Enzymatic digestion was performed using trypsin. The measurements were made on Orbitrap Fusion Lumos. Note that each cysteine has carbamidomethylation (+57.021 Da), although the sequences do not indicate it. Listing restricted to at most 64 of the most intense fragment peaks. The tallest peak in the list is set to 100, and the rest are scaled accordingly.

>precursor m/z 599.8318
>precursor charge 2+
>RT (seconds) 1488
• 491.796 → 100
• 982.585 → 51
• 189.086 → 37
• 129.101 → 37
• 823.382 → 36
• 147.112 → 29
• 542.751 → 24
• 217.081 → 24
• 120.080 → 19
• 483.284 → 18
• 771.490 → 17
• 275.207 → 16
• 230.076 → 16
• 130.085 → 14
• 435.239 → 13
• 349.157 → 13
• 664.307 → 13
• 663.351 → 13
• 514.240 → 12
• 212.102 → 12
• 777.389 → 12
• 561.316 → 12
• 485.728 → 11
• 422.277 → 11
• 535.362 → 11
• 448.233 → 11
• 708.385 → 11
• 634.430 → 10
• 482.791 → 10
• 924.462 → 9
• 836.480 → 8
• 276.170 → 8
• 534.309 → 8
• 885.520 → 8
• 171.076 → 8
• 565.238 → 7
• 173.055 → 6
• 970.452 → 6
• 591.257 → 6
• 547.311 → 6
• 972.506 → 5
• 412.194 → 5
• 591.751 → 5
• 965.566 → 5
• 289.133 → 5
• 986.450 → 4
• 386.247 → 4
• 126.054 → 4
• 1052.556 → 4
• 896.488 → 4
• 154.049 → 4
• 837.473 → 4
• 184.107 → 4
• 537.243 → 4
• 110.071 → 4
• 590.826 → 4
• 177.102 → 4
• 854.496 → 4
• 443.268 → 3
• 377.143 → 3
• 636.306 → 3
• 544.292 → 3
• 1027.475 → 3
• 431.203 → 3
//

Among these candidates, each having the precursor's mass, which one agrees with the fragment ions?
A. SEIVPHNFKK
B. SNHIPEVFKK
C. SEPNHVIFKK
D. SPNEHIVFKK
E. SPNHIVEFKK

C, sequence SEPNHVIFKK. Matching b and y ions: 10 for A, 6 for B, 16 for C, 10 for D and 6 for E.

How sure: high, 99%
Fragment assignments:
147.112  y1 +K
275.207  y2 +K
422.277  y3 +F
535.362  y4 +I
634.430  y5 +V
771.490  y6 +H
386.247  y6++
443.268  y7++ +N
982.585  y8 +P
491.796  y8++
217.081  b2 +SE
565.238  b5 +PNH
664.307  b6 +V
777.389  b7 +I
924.462  b8 +F
1052.556  b9 +K
129.101  y1-H2O
130.085  y1-NH3
965.566  y8-NH3
483.284  y8-NH3++
547.311  y9-H2O++
189.086  a2
537.243  a5
636.306  a6
590.826  parent-H2O++
184.107  internal PN-CO
212.102  internal PN
276.170  internal FK
448.233  internal PNHV
561.316  internal PNHVI
708.385  internal PNHVIF
110.071  H immonium
120.080  F immonium
Apparently also in the isolation window: DGGFCEVCKK, charge 2, m/z 600.26; its peaks: b2 173.055, b3 230.076, b4 377.143, y3 435.239, y4 534.309, y5 663.351, y6 823.382, y7 970.452, y8 1027.475